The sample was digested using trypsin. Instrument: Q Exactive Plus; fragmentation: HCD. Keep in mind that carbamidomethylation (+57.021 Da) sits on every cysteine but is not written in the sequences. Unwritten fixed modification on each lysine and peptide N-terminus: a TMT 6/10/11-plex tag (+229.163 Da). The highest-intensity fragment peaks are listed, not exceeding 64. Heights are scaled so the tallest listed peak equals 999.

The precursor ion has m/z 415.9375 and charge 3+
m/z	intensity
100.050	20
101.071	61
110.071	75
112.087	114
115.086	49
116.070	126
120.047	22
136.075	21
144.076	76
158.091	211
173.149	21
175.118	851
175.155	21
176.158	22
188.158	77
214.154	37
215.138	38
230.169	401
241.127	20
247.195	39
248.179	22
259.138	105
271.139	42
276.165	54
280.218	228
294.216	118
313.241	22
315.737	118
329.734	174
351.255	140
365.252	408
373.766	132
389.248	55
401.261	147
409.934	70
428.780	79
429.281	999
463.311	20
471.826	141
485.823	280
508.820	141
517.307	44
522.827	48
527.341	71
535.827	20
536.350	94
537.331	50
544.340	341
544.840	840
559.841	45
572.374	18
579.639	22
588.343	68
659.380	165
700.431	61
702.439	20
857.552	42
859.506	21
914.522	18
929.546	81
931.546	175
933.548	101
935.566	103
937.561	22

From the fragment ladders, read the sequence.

The precursor appears at m/z 415.9375 with charge 3+; its neutral mass is 1244.791 Da.

y series (read from the C-terminus; start 19.018, water plus a proton):
y1 175.118: +156.100 = R
y2 276.165: +101.047 = T
y3 389.248: +113.083 = L/I
y4 517.307: +128.059 = Q
y5 588.343: +71.036 = A
y6 659.380: +71.037 = A
Remainder from the last y ion to MH+: 586.42 = K(+229.16) with the terminal +229.16

The assignment is KAAQITR, and calculation gives its mass as 1244.797 Da. The ladders do not distinguish L from I.

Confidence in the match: 99%
Peak identities: 101.071 Imm-Q | 112.087 Imm-R-17 | 158.091 y1-17 | 175.118 y1 | 215.138 int IT | 230.169 intact tag | 259.138 y2-17 | 271.139 int AAQ | 276.165 y2 | 294.216 b1(2+) | 329.734 b2(2+) | 365.252 b3(2+) | 389.248 y3 | 409.934 p-18(3+) | 429.281 b4(2+) | 485.823 b5(2+) | 517.307 y4 | 527.341 b6-18(2+) | 536.350 b6(2+) | 588.343 y5 | 659.380 y6 | 857.552 b4